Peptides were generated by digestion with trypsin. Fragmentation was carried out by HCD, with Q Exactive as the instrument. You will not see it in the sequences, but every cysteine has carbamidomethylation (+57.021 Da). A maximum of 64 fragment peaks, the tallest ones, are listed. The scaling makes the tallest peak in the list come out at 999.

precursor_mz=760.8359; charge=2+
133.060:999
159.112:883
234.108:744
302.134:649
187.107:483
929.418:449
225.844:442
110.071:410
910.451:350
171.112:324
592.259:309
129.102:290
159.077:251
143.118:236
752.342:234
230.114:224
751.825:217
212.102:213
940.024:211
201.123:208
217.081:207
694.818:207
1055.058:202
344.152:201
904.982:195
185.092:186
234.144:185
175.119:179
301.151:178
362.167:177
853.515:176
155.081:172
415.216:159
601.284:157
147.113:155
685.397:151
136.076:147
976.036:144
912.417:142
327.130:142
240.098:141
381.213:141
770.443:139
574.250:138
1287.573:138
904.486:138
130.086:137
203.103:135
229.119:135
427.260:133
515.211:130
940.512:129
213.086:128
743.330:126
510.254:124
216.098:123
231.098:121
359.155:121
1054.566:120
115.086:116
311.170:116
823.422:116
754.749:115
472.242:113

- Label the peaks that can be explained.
  133.060 y_1; 234.108 y_2; 362.167 y_3; 592.259 y_5; 187.107 b_2; 302.134 b_3; 415.216 b_4; 472.242 b_5; 601.284 b_6; 929.418 b_9; 1287.573 b_12; 216.098 y_2-H2O; 217.081 y_2-NH3; 344.152 y_3-H2O; 574.250 y_5-H2O; 159.112 a_2; 751.825 precursor-H2O 2+; 143.118 int. LG-CO; 171.112 int. LG; 201.123 int. VT; 203.103 int. TE-CO; 212.102 int. QT-H2O; 213.086 int. TE-H2O; 229.119 int. DL; 230.114 int. QT; 231.098 int. TE; 359.155 int. TEQ

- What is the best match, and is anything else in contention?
  SVDLGEDNVTEQTN
Estimated probability: 99%

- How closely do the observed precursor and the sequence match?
  -4.3 ppm, based on a calculated m/z of 760.8392.

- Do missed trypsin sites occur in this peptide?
  No, none.

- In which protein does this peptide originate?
  SWI/SNF complex subunit SMARCC1 (SMARCC1, Q92922), residues 434 to 447.

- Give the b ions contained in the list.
  b2, b3, b4, b5, b6, b9 and b12.